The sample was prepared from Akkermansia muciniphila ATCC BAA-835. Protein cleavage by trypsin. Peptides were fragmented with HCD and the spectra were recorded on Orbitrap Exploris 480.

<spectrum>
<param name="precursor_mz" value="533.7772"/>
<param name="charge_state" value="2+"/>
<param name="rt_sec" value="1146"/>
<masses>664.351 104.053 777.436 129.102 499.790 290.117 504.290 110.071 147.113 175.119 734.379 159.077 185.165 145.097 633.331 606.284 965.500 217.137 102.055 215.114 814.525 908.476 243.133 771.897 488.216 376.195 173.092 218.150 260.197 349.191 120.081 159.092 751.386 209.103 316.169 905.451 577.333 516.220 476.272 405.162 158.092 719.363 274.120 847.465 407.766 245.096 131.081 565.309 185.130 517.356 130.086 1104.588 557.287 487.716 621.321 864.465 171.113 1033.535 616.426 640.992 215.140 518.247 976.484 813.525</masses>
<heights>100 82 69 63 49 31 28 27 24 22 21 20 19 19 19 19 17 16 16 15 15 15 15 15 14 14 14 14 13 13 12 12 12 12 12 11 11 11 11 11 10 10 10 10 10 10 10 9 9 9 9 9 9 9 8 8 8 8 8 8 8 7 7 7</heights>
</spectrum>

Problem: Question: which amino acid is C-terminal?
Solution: Lysine, written K.

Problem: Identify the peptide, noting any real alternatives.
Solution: {"TGMISTSEIK": "secure"}

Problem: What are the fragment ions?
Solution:
102.055: imm. E
104.053: imm. M
129.102: y1-H2O+
130.086: y1-NH3+
131.081: a2+
147.113: y1+
159.077: b2+
260.197: y2+
290.117: b3+
405.162: int. STSE
476.272: y4+
664.351: y6+
777.436: y7+
908.476: y8+
965.500: y9+
Another precursor seems to contribute: KTAIAHAWLTEGSGR, 3+, precursor 533.29. Ions: y1+ 175.119, y4+ 376.195, y6+ 606.284, y7+ 719.363, y8+ 905.451, y9+ 976.484